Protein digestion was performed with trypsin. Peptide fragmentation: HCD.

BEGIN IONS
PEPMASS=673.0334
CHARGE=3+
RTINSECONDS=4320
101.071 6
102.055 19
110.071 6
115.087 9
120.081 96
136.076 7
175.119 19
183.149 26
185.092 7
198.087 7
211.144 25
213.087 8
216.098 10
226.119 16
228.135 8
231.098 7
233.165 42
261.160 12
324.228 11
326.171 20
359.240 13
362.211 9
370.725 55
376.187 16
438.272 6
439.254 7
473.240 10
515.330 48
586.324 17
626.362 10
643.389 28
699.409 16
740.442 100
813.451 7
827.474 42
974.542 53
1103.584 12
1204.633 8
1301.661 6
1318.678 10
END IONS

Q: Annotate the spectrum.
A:
ion	m/z
y1 +R	175.119
y3 +AL	359.240
y5 +GV	515.330
y6 +Q	643.389
y7 +P	740.442
y7++	370.725
y8 +S	827.474
y9 +F	974.542
y10 +E	1103.584
y11 +T	1204.633
y12 +N	1318.678
b2 +LF	261.160
b3 +D	376.187
b4 +P	473.240
b5 +I	586.324
b6 +I	699.409
b7 +N	813.451
y6-NH3	626.362
y7-NH3++	362.211
y12-NH3	1301.661
a2	233.165
internal PI-CO	183.149
internal SP	185.092
internal NT-H2O	198.087
internal PI	211.144
internal DP	213.087
internal NT	216.098
internal PQ	226.119
internal IN	228.135
internal TE	231.098
internal PII	324.228
internal DPI	326.171
internal PIIN	438.272
internal DPII	439.254
immonium Q	101.071
immonium E	102.055
immonium F	120.081

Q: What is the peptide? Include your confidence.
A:
1. LFDPIINTEFSPQGVALR (99%)

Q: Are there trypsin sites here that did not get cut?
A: No, none.

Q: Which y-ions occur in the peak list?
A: y1, y3, y5, y6, y7, y8, y9, y10, y11 and y12.